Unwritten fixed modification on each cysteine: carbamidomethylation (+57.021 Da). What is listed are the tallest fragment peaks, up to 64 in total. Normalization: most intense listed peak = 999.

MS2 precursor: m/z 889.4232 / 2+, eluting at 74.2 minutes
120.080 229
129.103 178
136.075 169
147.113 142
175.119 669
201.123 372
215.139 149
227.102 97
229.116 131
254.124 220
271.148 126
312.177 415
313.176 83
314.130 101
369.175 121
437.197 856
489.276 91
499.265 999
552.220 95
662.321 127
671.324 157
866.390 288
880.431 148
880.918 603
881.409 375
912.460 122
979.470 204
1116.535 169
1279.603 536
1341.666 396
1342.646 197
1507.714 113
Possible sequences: {"NRLDYHISVQDMMR": "very high, 99%"}
Mods: none
Molecular formula: C74H120N24O23S2
Monoisotopic mass: 1776.8400 Da
Share of listed intensity explained: 75%
Bonds covered: 8 of 13
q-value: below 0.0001
Source protein: ATP synthase peripheral stalk subunit b, mitochondrial (Atp5pb, P19511)
Protein positions: 195-208
Taxon: Rattus norvegicus
Measured neutral mass: 1776.832 Da
Order not shown by the fragments: N1-R2, L3-D4, S8-Q10
Fragment annotation:
120.080 229 ?
129.103 178 ?
136.075 169 Imm-Y
147.113 142 ?
175.119 669 y1
201.123 372 internal IS
215.139 149 ?
227.102 97 ?
229.116 131 internal LD
254.124 220 b2-17
271.148 126 b2
312.177 415 ?
313.176 83 ?
314.130 101 ?
369.175 121 ?
437.197 856 y3
489.276 91 ?
499.265 999 b4
552.220 95 y4
662.321 127 b5
671.324 157 b11^2
866.390 288 y7
880.431 148 precursor-18^2
880.918 603 precursor-17^2
881.409 375 ?
912.460 122 b7
979.470 204 y8
1116.535 169 y9
1279.603 536 y10
1341.666 396 b11
1342.646 197 ?
1507.714 113 y12

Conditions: Sample organism: Rattus norvegicus. Proteolysis: trypsin. MS/MS acquired on Q Exactive.